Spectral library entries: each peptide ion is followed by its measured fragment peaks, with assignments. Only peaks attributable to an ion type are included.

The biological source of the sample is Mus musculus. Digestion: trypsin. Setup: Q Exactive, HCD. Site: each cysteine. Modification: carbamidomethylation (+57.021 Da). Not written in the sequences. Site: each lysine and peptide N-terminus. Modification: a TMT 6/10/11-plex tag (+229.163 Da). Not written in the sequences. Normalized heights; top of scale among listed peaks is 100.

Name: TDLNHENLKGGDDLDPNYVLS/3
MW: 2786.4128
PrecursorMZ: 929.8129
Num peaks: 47
110.07 56 immonium H
136.08 65 immonium Y
184.11 19 internal PN-28
185.16 24 internal VL-28
201.12 8 y2-18
212.10 100 internal PN
213.09 8 internal DP
213.16 14 internal VL
219.13 15 y2
230.17 67 intact tag
235.14 13 internal YV-28
250.12 6 internal NY-28
263.14 7 internal YV
278.11 4 internal NY
327.13 8 internal DPN
331.22 11 b1
375.17 39 internal PNY
397.21 8 b5-17^2
405.72 29 b5^2
446.24 89 b2
461.73 6 b6-17^2
462.23 7 b6-17^2 M+1
470.24 46 b6^2
474.24 6 internal PNYV
518.75 11 b7-17^2
527.26 30 b7^2
559.33 16 b3
583.80 7 b8^2
585.39 6 internal NLK
645.38 13 a4
673.37 78 b4
762.43 17 b9^2
762.94 26 b9^2 M+1
782.44 4 b10-17^2
810.43 13 b5
876.97 21 b12^2
877.47 27 b12^2 M+1
925.97 8 b13-17^2
934.48 44 b13^2
939.47 11 b6
991.02 7 b14^2
991.52 13 b14^2 M+1
1039.53 7 b15-18^2
1040.03 25 b15-17^2
1048.54 57 b15^2
1049.04 82 b15^2 M+1
1154.08 4 b17^2
Posterior probability: 99%

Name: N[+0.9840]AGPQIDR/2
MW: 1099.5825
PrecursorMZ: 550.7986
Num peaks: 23
101.07 2 immonium Q
112.09 11 immonium R-17
157.11 6 y1-18
158.09 20 y1-17
175.12 100 y1
226.12 15 internal AGP
230.17 28 intact tag
273.12 8 y2-17
290.15 5 y2
345.20 34 b1
388.24 8 a2
416.23 16 b2
445.26 2 a3
454.23 5 internal PQID
473.26 44 b3
570.31 7 b4
628.34 5 y5
670.37 7 a5
685.36 7 y6
698.37 29 b5
756.40 44 y7
811.45 3 b6
926.48 14 b7
Posterior probability: 99%